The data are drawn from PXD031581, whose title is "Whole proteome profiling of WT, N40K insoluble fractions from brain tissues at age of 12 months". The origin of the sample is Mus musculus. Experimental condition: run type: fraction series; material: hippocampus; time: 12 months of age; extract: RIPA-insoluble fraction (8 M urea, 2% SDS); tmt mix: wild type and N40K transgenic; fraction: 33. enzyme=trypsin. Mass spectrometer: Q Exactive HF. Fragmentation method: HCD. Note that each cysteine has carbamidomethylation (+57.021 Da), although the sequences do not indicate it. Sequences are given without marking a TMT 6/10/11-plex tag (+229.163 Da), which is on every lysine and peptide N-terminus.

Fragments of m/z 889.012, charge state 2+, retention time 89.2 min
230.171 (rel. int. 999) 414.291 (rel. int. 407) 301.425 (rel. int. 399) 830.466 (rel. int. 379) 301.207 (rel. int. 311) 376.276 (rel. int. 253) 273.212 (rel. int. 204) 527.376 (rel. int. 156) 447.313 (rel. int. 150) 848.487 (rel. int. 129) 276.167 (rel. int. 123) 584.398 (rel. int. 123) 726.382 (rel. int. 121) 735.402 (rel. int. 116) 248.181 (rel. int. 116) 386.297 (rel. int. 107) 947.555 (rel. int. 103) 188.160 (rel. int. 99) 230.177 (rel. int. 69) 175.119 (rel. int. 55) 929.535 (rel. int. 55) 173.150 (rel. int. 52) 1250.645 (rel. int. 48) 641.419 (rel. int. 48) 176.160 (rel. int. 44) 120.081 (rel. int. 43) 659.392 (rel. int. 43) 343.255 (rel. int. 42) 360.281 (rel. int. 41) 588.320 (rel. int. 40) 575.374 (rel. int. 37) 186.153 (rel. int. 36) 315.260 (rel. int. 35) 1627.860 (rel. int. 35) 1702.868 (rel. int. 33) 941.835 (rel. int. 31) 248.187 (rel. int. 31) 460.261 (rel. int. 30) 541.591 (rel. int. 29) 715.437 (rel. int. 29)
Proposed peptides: {"AILGMDVLCQAK": "99%"}
Modified residues: only the fixed ones | Chemical formula: C72[13C]8H139N17[15N]2O21S2 | Theoretical neutral mass: 1776.0043 Da | Bonds covered: 11 of 11 | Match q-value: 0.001 | Peptide ends: one end was not made by the enzyme | Order not shown by the fragments: none
Marked peaks:
376.276,y1
447.313,y2
575.374,y3
735.402,y4
848.487,y5
947.555,y6
1250.645,y9
301.207,b1
414.291,b2
527.376,b3
584.398,b4
715.437,b5
830.466,b6
929.535,b7
273.212,a1
386.297,a2
230.171,intact tag